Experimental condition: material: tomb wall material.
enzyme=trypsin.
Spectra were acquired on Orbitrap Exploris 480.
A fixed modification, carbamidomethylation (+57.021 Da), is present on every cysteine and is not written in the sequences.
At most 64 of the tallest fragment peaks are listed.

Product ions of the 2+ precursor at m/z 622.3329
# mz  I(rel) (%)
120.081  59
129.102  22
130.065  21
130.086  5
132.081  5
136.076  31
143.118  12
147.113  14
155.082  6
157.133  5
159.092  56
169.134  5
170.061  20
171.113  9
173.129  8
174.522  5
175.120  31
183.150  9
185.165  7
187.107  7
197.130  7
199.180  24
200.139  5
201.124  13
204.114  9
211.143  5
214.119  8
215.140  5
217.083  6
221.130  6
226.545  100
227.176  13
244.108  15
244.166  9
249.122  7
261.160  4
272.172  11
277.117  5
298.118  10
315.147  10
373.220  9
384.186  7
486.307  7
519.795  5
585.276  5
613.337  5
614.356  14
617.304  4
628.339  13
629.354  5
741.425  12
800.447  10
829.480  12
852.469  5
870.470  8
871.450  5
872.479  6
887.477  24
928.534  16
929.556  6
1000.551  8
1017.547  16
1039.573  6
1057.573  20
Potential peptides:
1) WGISWQITPR [0.50]
2) WGLSWQITPR [0.50]
Leucine and isoleucine cannot be told apart here.
Fragment matches for the leading candidate: imm. W 159.092 | y1 175.120 | y7 887.477 | y9 1057.573 | b2 244.108 | y5 614.356 | y2 272.172 | y6 800.447 | y3 373.220 | y8 1000.551 | y4 486.307 | y9-H2O 1039.573 | prec-H2O(2+) 613.337 | b7 871.450